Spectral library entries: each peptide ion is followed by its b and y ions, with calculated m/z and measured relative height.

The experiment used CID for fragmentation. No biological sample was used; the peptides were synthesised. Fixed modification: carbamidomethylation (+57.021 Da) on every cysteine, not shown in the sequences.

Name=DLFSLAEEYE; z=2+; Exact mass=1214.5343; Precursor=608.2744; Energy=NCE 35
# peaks
	229.118 [9] <b2>
	311.124 [24] <y2>
	376.187 [11] <b3>
	440.166 [25] <y3>
	463.219 [11] <b4>
	569.209 [100] <y4>
	576.303 [37] <b5>
	640.246 [51] <y5>
	647.340 [92] <b6>
	753.330 [13] <y6>
	776.383 [43] <b7>
	840.362 [27] <y7>
	905.425 [30] <b8>
	987.431 [8] <y8>
	1068.488 [35] <b9>
//

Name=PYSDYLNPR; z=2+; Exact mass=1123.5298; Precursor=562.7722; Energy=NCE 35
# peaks
	261.123 [21] <b2>
	272.172 [14] <y2>
	348.155 [8] <b3>
	386.215 [17] <y3>
	463.182 [17] <b4>
	499.299 [16] <y4>
	514.246 [3] <y8^2>
	626.246 [7] <b5>
	662.362 [25] <y5>
	739.330 [8] <b6>
	777.389 [15] <y6>
	853.373 [8] <b7>
	864.421 [100] <y7>
	1027.484 [14] <y8>
//

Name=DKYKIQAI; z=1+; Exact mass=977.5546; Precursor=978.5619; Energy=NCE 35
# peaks
	407.193 [10] <b3>
	535.287 [18] <b4>
	572.377 [12] <y5>
	648.372 [45] <b5>
	735.440 [19] <y6>
	776.430 [49] <b6>
	847.467 [100] <b7>
	863.535 [29] <y7>
//

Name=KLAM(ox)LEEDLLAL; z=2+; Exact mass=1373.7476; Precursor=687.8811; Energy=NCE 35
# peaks
	203.139 [4] <y2>
	313.223 [1] <b3>
	316.223 [2] <y3>
	460.259 [3] <b4>
	473.731 [1] <b8^2>
	530.273 [5] <b9^2>
	544.334 [1] <y5>
	573.343 [9] <b5>
	586.815 [35] <b10^2>
	622.334 [100] <b11^2>
	673.377 [3] <y6>
	702.385 [4] <b6>
	802.419 [1] <y7>
	831.428 [2] <b7>
	915.503 [1] <y8>
	946.455 [2] <b8>
	1059.539 [12] <b9>
	1172.623 [29] <b10>
	1243.660 [2] <b11>
//

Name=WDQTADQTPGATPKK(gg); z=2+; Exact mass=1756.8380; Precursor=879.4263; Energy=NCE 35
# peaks
	261.156 [4] <y1>
	302.114 [3] <b2>
	389.251 [8] <y2>
	406.735 [3] <y7^2>
	430.172 [4] <b3>
	486.303 [41] <y3>
	531.220 [4] <b4>
	587.351 [24] <y4>
	602.257 [12] <b5>
	658.388 [2] <y5>
	664.844 [2] <y12^2>
	715.410 [6] <y6>
	717.284 [18] <b6>
	728.873 [15] <y13^2>
	749.352 [4] <b14^2>
	786.387 [12] <y14^2>
	812.462 [100] <y7>
	845.342 [8] <b7>
	913.510 [22] <y8>
	946.390 [16] <b8>
	1041.569 [18] <y9>
	1043.443 [3] <b9>
	1100.464 [3] <b10>
	1156.596 [28] <y10>
	1171.501 [12] <b11>
	1227.633 [14] <y11>
	1272.549 [13] <b12>
	1328.680 [7] <y12>
	1497.697 [2] <b14>
//

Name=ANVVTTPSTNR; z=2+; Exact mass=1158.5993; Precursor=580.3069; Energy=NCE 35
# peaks
	175.119 [2] <y1>
	186.087 [16] <b2>
	285.156 [42] <b3>
	289.162 [4] <y2>
	384.224 [35] <b4>
	388.698 [1] <y7^2>
	390.210 [2] <y3>
	438.233 [2] <y8^2>
	477.242 [3] <y4>
	485.272 [22] <b5>
	487.767 [16] <y9^2>
	544.788 [5] <y10^2>
	574.294 [82] <y5>
	586.320 [2] <b6>
	675.342 [46] <y6>
	776.390 [100] <y7>
	871.452 [1] <b9>
	875.458 [55] <y8>
	974.527 [6] <y9>
	985.495 [6] <b10>
//

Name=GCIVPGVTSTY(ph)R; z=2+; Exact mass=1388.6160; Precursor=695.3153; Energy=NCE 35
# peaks
	218.059 [4] <b2>
	331.143 [17] <b3>
	418.149 [1] <y2>
	430.212 [22] <b4>
	480.713 [6] <y8^2>
	519.196 [1] <y3>
	527.265 [2] <b5>
	530.247 [4] <y9^2>
	584.286 [2] <b6>
	586.789 [2] <y10^2>
	606.228 [3] <y4>
	666.805 [4] <y11^2>
	683.354 [7] <b7>
	707.276 [4] <y5>
	784.402 [2] <b8>
	806.344 [1] <y6>
	863.366 [2] <y7>
	871.434 [1] <b9>
	960.419 [100] <y8>
	972.482 [2] <b10>
	1059.487 [8] <y9>
	1172.571 [1] <y10>
	1215.512 [1] <b11>
//

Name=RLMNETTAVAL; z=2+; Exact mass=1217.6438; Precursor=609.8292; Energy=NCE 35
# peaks
	203.139 [8] <y2>
	302.207 [2] <y3>
	373.245 [1] <y4>
	459.229 [10] <b8^2>
	508.763 [64] <b9^2>
	515.276 [1] <b4>
	544.282 [100] <b10^2>
	575.340 [1] <y6>
	644.318 [2] <b5>
	745.366 [2] <b6>
	846.414 [3] <b7>
	917.451 [12] <b8>
	1016.519 [26] <b9>
	1087.556 [3] <b10>
//

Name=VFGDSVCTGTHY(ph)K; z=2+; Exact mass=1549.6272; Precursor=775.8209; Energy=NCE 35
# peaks
	247.144 [6] <b2>
	304.166 [3] <b3>
	390.142 [15] <y2>
	419.193 [11] <b4>
	473.678 [6] <y7^2>
	506.225 [6] <b5>
	523.212 [3] <y8^2>
	527.201 [16] <y3>
	566.728 [29] <y9^2>
	581.253 [3] <b11^2>
	605.293 [9] <b6>
	624.242 [11] <y10^2>
	628.249 [8] <y4>
	652.753 [100] <y11^2>
	685.271 [22] <y5>
	702.768 [5] <b12^2>
	726.287 [85] <y12^2>
	765.324 [2] <b7>
	786.318 [20] <y6>
	866.371 [4] <b8>
	923.393 [1] <b9>
	946.349 [39] <y7>
	1045.417 [21] <y8>
	1132.449 [34] <y9>
	1161.499 [11] <b11>
	1247.476 [4] <y10>
	1304.498 [30] <y11>
	1404.529 [4] <b12>
//

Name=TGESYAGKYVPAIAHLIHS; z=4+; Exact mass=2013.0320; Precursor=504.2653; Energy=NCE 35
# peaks
	159.076 [3] <b2>
	235.142 [12] <y4^2>
	243.109 [1] <y2>
	288.119 [1] <b3>
	303.672 [3] <y5^2>
	320.187 [4] <y9^3>
	339.190 [3] <y6^2>
	356.193 [1] <y3>
	469.277 [7] <y4>
	479.219 [1] <b9^2>
	479.777 [42] <y9^2>
	492.949 [9] <y14^3>
	528.753 [1] <b10^2>
	529.311 [3] <y10^2>
	547.303 [6] <y15^3>
	576.314 [29] <y16^3>
	577.280 [16] <b11^2>
	606.336 [4] <y5>
	610.843 [6] <y11^2>
	619.328 [100] <y17^3>
	637.004 [4] <b18^3>
	638.335 [97] <y18^3>
	677.373 [6] <y6>
	703.401 [3] <y13^2>
	738.920 [3] <y14^2>
	790.457 [1] <y7>
	957.431 [3] <b9>
	958.547 [3] <y9>
//

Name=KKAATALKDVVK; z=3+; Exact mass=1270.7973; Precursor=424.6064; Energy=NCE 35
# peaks
	129.102 [21] <b2^2>
	147.113 [13] <y1>
	246.181 [4] <y2>
	257.197 [2] <b2>
	286.182 [4] <b6^2>
	294.689 [3] <y5^2>
	328.234 [2] <b3>
	342.724 [3] <b7^2>
	345.250 [17] <y3>
	351.231 [7] <y6^2>
	386.750 [8] <y7^2>
	399.271 [6] <b4>
	406.771 [10] <b8^2>
	437.274 [8] <y8^2>
	460.277 [16] <y4>
	464.285 [20] <b9^2>
	472.792 [6] <y9^2>
	500.319 [12] <b5>
	508.311 [45] <y10^2>
	513.819 [20] <b10^2>
	563.353 [44] <b11^2>
	571.356 [13] <b6>
	572.358 [100] <y11^2>
	588.372 [16] <y5>
	684.440 [9] <b7>
	701.456 [6] <y6>
	772.493 [3] <y7>
	873.540 [1] <y8>
	944.578 [1] <y9>
	1015.615 [2] <y10>
//

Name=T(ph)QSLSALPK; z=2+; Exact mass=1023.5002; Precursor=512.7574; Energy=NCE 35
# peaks
	147.113 [3] <y1>
	214.647 [1] <y4^2>
	244.166 [100] <y2>
	258.163 [5] <y5^2>
	310.080 [32] <b2>
	357.250 [34] <y3>
	358.221 [9] <y7^2>
	397.112 [20] <b3>
	422.250 [14] <y8^2>
	428.287 [31] <y4>
	597.228 [10] <b5>
	628.403 [25] <y6>
	668.265 [16] <b6>
	715.435 [94] <y7>
	781.349 [62] <b7>
	843.493 [3] <y8>
	878.402 [10] <b8>
//

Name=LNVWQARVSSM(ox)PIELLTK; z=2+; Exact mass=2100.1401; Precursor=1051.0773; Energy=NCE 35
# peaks
	474.329 [17] <y4>
	813.508 [67] <y7>
	814.417 [33] <b14^2>
	868.479 [17] <b7>
	870.959 [17] <b15^2>
	937.514 [50] <y16^2>
	967.547 [33] <b8>
	978.025 [17] <b17^2>
	1141.611 [17] <b10>
	1288.647 [100] <b11>
	1498.783 [33] <b13>
	1627.826 [33] <b14>
	1740.910 [17] <b15>
	1853.994 [33] <b16>
//

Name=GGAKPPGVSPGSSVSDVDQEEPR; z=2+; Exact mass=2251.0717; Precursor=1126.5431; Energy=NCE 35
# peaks
	658.315 [11] <y5>
	664.378 [3] <b8>
	751.410 [4] <b9>
	773.342 [1] <y6>
	872.411 [9] <y7>
	872.903 [4] <y17^2>
	921.429 [2] <y18^2>
	969.956 [100] <y19^2>
	1034.003 [5] <y20^2>
	1069.522 [2] <y21^2>
	1074.470 [2] <y9>
	1380.675 [5] <b16>
	1404.624 [2] <y13>
	1501.677 [9] <y14>
	1588.708 [6] <y15>
	1594.771 [7] <b18>
	1841.851 [2] <y18>
	1938.904 [4] <y19>
	1980.915 [3] <b21>
//